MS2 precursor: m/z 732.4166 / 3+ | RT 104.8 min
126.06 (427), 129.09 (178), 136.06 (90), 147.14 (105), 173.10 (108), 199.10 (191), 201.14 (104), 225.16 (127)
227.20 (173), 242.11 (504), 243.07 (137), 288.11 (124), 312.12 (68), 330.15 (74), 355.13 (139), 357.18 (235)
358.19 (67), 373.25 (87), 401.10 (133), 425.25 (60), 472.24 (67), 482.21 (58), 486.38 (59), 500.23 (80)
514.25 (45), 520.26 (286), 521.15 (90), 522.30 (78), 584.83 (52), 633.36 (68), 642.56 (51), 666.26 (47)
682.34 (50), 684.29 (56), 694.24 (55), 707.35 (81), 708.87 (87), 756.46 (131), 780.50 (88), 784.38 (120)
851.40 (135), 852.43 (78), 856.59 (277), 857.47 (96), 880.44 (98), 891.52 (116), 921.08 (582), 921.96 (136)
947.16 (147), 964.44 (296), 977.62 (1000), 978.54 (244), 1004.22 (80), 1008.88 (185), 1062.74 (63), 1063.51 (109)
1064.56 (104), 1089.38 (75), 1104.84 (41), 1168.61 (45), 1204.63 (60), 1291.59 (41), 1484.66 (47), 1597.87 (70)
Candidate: AAIIIMAVEKQTLM[Oxidation]QHILR 90%
Chemical formula: C97H171N27O26S2
Mass error: -2.3 ppm
Bonds covered: 8 of 18
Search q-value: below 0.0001
Protein match: E3 ubiquitin-protein ligase UBR5 (Ubr5, Q80TP3)
Position in protein: 858-876
Organism: Mus musculus
Interpreted peaks:
- y(3) 2+, 201.14
- b(5) 2+, 242.11
- y(2), 288.11
- y(3), 401.10
- b(5), 482.21
- y(8) 2+, 514.25
- y(4)-H2O, 520.26
- b(11) 2+, 584.83
- y(10)-H2O 2+, 633.36
- y(10) 2+, 642.56
- b(7), 684.29
- y(11) 2+, 707.35
- y(18) 3+, 708.87
- y(12) 2+ or b(14)-H2O 2+, 756.46
- y(18) 2+, 1062.74
- b(11), 1168.61

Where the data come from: Protein cleavage by trypsin. The instrument in this experiment was Orbitrap Fusion; ions were fragmented by HCD. Low-resolution MS/MS; allow 0.5 m/z on fragment masses.